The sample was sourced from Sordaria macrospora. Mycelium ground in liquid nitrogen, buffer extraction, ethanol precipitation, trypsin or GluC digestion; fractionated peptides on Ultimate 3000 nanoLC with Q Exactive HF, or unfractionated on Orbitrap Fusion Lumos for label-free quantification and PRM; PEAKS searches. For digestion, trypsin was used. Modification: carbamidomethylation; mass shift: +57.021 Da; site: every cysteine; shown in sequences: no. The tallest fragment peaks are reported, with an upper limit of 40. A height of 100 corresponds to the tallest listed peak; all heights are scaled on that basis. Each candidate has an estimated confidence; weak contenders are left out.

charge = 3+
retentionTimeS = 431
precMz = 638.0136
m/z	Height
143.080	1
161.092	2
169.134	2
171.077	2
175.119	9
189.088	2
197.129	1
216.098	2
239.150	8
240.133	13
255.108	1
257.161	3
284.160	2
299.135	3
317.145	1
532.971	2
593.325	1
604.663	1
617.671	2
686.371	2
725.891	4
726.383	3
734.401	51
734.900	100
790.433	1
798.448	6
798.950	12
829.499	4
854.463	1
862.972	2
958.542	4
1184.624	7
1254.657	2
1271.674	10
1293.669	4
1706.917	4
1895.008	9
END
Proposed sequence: TSQKPVSPEEGEALRKR
Est. probability: 99%
PTMs: none
Elemental formula: C80H138N26O28
Precursor mass error: +0.8 ppm
Explained intensity: 37%
Protein's organism: Sordaria macrospora
Ions assigned:
a2	161.092
b2-H2O	171.077
y1	175.119
b2	189.088
internal-PVS	284.160
b3-H2O	299.135
b3	317.145
y13-NH3 2+	725.891
y13 2+	734.401
y14 2+	798.448
y7	829.499
y8	958.542
y11-NH3	1254.657
y11	1271.674
y15-NH3	1706.917